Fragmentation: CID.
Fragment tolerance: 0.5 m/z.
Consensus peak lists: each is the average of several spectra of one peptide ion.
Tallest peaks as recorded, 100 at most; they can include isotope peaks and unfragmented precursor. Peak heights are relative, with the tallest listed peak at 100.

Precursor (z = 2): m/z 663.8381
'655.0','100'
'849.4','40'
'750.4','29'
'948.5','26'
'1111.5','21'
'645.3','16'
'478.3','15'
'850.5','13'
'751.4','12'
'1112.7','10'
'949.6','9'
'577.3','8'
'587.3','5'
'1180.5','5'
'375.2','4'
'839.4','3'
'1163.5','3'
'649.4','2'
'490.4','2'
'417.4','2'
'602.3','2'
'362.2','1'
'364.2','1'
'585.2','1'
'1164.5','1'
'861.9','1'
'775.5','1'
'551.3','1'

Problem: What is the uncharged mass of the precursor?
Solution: Result 1325.662 Da; calc: (m/z − 1.00728) × 2.

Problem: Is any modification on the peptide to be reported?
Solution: The answer is no.

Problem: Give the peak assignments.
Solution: y3 +DIK (375.2) | y6 +NFN (750.4) | y7 +V (849.4) | y8 +V (948.5) | y9 +Y (1111.5) | b4 (478.3) | b5 +V (577.3) | b10 (1180.5) | b3-NH3 (362.2) | b10-NH3 (1163.5) | precursor-H2O++ (655.0) | y6 iso1 (751.4) | y7 iso1 (850.5) | y8 iso1 (949.6) | y9 iso1 (1112.7) | b10-NH3 iso1 (1164.5)

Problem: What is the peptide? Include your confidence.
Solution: NTYVVNFNDIK
Probability: 99%

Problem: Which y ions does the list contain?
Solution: y3, y6, y7, y8 and y9.

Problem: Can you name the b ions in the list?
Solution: b4, b5 and b10.

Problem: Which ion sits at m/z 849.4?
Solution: m/z 849.4: y7, the last 7 residues (VNFNDIK), charge 1+.